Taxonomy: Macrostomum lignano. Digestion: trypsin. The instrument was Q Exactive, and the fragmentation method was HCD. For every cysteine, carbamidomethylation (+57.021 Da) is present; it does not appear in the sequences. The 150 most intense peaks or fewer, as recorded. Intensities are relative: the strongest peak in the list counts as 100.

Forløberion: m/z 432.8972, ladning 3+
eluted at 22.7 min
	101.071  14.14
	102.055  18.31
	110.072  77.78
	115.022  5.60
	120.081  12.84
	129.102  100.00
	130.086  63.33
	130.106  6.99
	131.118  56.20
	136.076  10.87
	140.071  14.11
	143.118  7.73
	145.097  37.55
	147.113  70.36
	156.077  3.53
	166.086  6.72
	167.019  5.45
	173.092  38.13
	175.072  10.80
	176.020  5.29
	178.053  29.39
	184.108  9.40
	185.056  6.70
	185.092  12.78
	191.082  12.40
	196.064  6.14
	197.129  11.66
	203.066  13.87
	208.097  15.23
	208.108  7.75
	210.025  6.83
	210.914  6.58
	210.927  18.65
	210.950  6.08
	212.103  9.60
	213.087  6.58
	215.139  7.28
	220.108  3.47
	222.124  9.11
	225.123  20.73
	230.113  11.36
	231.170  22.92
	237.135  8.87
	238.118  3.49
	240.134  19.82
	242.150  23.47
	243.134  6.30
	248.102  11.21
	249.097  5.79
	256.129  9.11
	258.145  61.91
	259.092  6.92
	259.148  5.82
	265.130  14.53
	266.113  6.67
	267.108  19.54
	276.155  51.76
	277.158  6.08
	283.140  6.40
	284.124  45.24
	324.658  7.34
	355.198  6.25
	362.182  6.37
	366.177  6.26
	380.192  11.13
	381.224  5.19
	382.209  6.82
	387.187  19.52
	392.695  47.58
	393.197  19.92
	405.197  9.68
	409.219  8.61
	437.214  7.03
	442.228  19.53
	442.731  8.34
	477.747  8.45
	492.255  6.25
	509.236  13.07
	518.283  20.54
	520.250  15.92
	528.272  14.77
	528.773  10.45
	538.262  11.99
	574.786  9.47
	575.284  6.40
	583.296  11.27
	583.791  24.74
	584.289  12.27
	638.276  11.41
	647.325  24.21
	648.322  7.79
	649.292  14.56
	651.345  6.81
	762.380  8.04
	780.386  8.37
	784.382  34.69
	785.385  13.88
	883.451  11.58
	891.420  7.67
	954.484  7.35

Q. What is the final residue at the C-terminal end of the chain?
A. K, lysine.

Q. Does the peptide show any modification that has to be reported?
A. No, there is none to report.

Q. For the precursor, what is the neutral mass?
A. 1295.670 Da, the result of (m/z minus 1.00728) times 3.

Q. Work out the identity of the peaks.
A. imm. Q at 101.071; imm. E at 102.055; imm. H at 110.072; y1-H2O at 129.102; y1-NH3 at 130.086; y1-H2O isotope at 130.106; TA-CO internal at 145.097; y1 at 147.113; TA internal at 173.092; QT-H2O internal at 212.103; EI-CO internal at 215.139; b2-NH3 at 225.123; QT internal at 230.113; VH internal at 237.135; b2 at 242.150; EI internal at 243.134; HE-H2O internal at 249.097; y2-H2O at 258.145; EE internal at 259.092; y2-H2O isotope at 259.148; HE internal at 267.108; y2 at 276.155; y2 isotope at 277.158; HEI-H2O internal at 362.182; VHE internal at 366.177; HEI internal at 380.192; y3-H2O at 387.187; y6 2+ at 392.695; y6 2+ isotope at 393.197; y3 at 405.197; TAVH internal at 409.219; AVHE internal at 437.214; y7 2+ at 442.228; y7 2+ isotope at 442.731; y8 2+ at 477.747; HEIE internal at 509.236; y4 at 518.283; y9 2+ at 528.272; y9 2+ isotope at 528.773; y10-H2O 2+ at 583.296; y10-NH3 2+ at 583.791; y10-NH3 2+ isotope at 584.289; y5 at 647.325; b7-NH3 at 762.380; y6 at 784.382; y6 isotope at 785.385; y7 at 883.451; y8 at 954.484

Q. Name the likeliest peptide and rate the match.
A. IQTAVHEIEEK, probability 99%

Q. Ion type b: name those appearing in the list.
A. b2.

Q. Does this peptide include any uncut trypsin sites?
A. None were missed.

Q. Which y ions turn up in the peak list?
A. y1, y2, y3, y4, y5, y6, y7, y8 and y9.

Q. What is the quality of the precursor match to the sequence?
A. The error is -1.8 ppm relative to the theoretical m/z of 432.8980.